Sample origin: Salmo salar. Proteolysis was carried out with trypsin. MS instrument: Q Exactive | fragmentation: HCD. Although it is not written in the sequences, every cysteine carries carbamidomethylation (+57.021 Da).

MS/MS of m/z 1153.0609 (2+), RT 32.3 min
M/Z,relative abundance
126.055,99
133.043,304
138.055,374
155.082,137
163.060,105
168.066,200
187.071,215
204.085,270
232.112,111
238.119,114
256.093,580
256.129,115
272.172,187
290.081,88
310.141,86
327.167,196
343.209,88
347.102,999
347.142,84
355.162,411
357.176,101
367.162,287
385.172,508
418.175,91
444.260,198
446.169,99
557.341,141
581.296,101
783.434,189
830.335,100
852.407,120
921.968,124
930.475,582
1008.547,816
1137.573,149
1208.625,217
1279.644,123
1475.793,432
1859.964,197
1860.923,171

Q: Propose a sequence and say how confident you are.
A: GECVPGTEPVAAEPQPEITAPR (0.99)

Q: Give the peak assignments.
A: 133.043 imm. C(cam), 155.082 int(PG), 187.071 b2, 238.119 int(PGT-H2O), 256.129 int(PGT), 272.172 y2, 290.081 int(EC), 343.209 y3, 347.102 b3, 355.162 int(EPQ), 385.172 int(PGTE), 418.175 a4, 444.260 y4, 446.169 b4, 557.341 y5, 581.296 int(PGTEPV), 783.434 y7, 830.335 b8, 921.968 y18-NH3^2+, 930.475 y18^2+, 1008.547 y9, 1208.625 y11, 1475.793 y14, 1859.964 y18

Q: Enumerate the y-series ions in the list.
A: y2, y3, y4, y5, y7, y9, y11, y14 and y18.